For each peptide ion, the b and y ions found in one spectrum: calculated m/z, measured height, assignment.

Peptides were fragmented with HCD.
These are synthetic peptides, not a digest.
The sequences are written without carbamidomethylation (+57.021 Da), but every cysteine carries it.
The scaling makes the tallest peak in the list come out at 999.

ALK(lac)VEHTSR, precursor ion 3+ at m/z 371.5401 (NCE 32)
(175.1190, 262) y1,
(185.1284, 122) b2,
(250.6324, 123) y4++,
(262.1510, 291) y2,
(315.1537, 73) y5++,
(363.1987, 225) y3,
(364.6879, 159) y6++,
(385.2445, 42) b3,
(464.7460, 999) y7++,
(484.3130, 13) b4,
(500.2576, 220) y4,
(521.2880, 194) y8++,
(629.3002, 401) y5,
(728.3686, 245) y6,
(928.4847, 7) y7,
(938.4942, 2) b8

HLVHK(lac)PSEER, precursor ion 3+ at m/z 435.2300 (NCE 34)
(175.1190, 166) y1,
(244.1424, 19) b4++,
(251.1503, 249) b2,
(304.1616, 211) y2,
(309.1481, 131) y5++,
(344.2005, 39) b5++,
(350.2187, 261) b3,
(433.2041, 51) y3,
(477.7356, 32) y7++,
(487.2776, 142) b4,
(520.2361, 264) y4,
(527.2698, 7) y8++,
(617.2889, 999) y5,
(687.3937, 23) b5,
(817.4050, 80) y6,
(954.4639, 16) y7

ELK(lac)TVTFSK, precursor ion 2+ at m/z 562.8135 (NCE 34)
(147.1128, 303) y1,
(234.1448, 447) y2,
(243.1339, 77) b2,
(322.1867, 13) b5++,
(381.2133, 363) y3,
(441.7502, 123) y7++,
(443.2500, 104) b3,
(482.2609, 675) y4,
(498.2922, 31) y8++,
(581.3293, 346) y5,
(682.3770, 999) y6,
(882.4931, 403) y7

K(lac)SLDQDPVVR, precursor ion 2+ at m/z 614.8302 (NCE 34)
(175.1190, 157) y1,
(274.1874, 46) y2,
(288.1554, 210) b2,
(373.2558, 13) y3,
(401.2395, 123) b3,
(470.3085, 999) y4,
(516.2664, 58) b4,
(585.3355, 100) y5,
(644.3250, 13) b5,
(713.3940, 233) y6,
(759.3519, 31) b6,
(828.4210, 370) y7,
(941.5051, 431) y8,
(1028.5371, 505) y9

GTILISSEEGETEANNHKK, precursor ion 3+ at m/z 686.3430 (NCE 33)
(147.1128, 196) y1,
(159.0764, 77) b2,
(272.1605, 371) b3,
(275.2078, 81) y2,
(385.2445, 239) b4,
(412.2667, 58) y3,
(471.2436, 26) y8++,
(526.3096, 56) y4,
(564.2756, 64) y10++,
(628.7969, 193) y11++,
(640.3525, 55) y5,
(693.3182, 109) y12++,
(711.3896, 178) y6,
(736.8342, 263) y13++,
(780.3502, 999) y14++,
(836.8923, 552) y15++,
(840.4323, 152) y7,
(893.4343, 305) y16++,
(941.4799, 246) y8,
(1070.5225, 84) y9,
(1127.5439, 390) y10,
(1256.5865, 133) y11,
(1385.6292, 41) y12,
(1472.6611, 68) y13,
(1559.6932, 73) y14

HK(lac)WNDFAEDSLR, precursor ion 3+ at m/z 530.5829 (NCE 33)
(175.1190, 416) y1,
(262.6344, 65) b3++,
(288.2030, 84) y2,
(319.6559, 62) b4++,
(338.1823, 547) b2,
(375.2350, 488) y3,
(377.1694, 322) b5++,
(490.2620, 544) y4,
(524.2616, 126) b3,
(619.3046, 769) y5,
(638.3045, 126) b4,
(690.3417, 999) y6,
(753.3315, 955) b5,
(837.4101, 130) y7,
(900.3999, 132) b6,
(952.4371, 26) y8,
(971.4370, 26) b7

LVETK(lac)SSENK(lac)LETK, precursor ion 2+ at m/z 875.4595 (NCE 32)
(147.1128, 303) y1,
(213.1598, 903) b2,
(248.1605, 445) y2,
(342.2024, 114) b3,
(377.2031, 224) y3,
(443.2500, 117) b4,
(467.2480, 7) y7++,
(490.2871, 326) y4,
(643.3661, 49) b5,
(654.3381, 81) y10++,
(687.3616, 28) b11++,
(690.4033, 122) y5,
(751.8829, 97) b12++,
(804.4462, 210) y6,
(933.4888, 162) y7,
(1020.5208, 639) y8,
(1107.5529, 999) y9,
(1307.6689, 337) y10,
(1408.7166, 232) y11,
(1537.7592, 279) y12

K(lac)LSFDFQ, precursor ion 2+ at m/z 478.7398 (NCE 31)
(147.0764, 999) y1,
(294.1448, 98) y2,
(314.2074, 330) b2,
(332.1711, 14) b5++,
(401.2395, 220) b3,
(409.1718, 12) y3,
(548.3079, 67) b4,
(663.3348, 293) b5,
(810.4033, 73) b6

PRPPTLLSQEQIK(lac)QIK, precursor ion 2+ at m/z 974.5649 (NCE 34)
(147.1128, 266) y1,
(254.1611, 999) b2,
(260.1969, 251) y2,
(388.2554, 247) y3,
(549.3143, 100) b5,
(560.3115, 176) b10++,
(588.3715, 465) y4,
(624.3408, 574) b11++,
(662.3984, 154) b6,
(680.8828, 220) b12++,
(701.4556, 85) y5,
(775.4825, 345) b7,
(780.9409, 344) b13++,
(844.9702, 473) b14++,
(847.9880, 297) y14++,
(862.5145, 96) b8,
(901.5121, 178) b15++,
(958.5568, 76) y7,
(990.5731, 176) b9,
(1119.6157, 395) b10,
(1173.6473, 106) y9,
(1247.6743, 484) b11,
(1360.7583, 783) b12,
(1560.8744, 508) b13,
(1688.9330, 267) b14,
(1694.9688, 229) y14

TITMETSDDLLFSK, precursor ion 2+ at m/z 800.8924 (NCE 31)
(147.1128, 763) y1,
(215.1390, 760) b2,
(234.1448, 360) y2,
(316.1867, 999) b3,
(381.2133, 223) y3,
(419.2213, 39) y7++,
(494.2973, 467) y4,
(607.3813, 252) y5,
(722.4083, 92) y6,
(924.4673, 240) y8,
(1025.5150, 329) y9,
(1154.5576, 369) y10,
(1220.5715, 197) b11,
(1285.5980, 78) y11,
(1386.6458, 293) y12

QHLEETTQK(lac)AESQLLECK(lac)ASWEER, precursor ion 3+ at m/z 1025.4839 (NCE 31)
(175.1190, 599) y1,
(266.1248, 47) b2,
(304.1616, 384) y2,
(433.2041, 759) y3,
(584.2856, 141) b9++,
(619.2834, 229) y4,
(619.8042, 47) b10++,
(706.3155, 872) y5,
(738.3417, 136) b6,
(777.3526, 560) y6,
(791.8708, 237) b13++,
(810.8879, 75) y12++,
(839.3893, 157) b7,
(967.4479, 65) b8,
(969.4762, 20) b16++,
(977.4687, 757) y7,
(1054.5018, 999) y16++,
(1167.5641, 113) b9,
(1238.6012, 214) b10,
(1266.5419, 28) y9,
(1367.6438, 27) b11,
(1492.7101, 19) y11

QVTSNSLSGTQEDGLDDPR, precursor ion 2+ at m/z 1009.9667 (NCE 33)
(175.1190, 77) y1,
(228.1343, 56) b2,
(272.1717, 999) y2,
(329.1819, 23) b3,
(387.1987, 19) y3,
(672.3311, 83) y6,
(787.3581, 27) y7,
(916.4007, 32) y8,
(1202.5284, 50) y11,
(1289.5604, 107) y12,
(1402.6445, 28) y13,
(1489.6765, 28) y14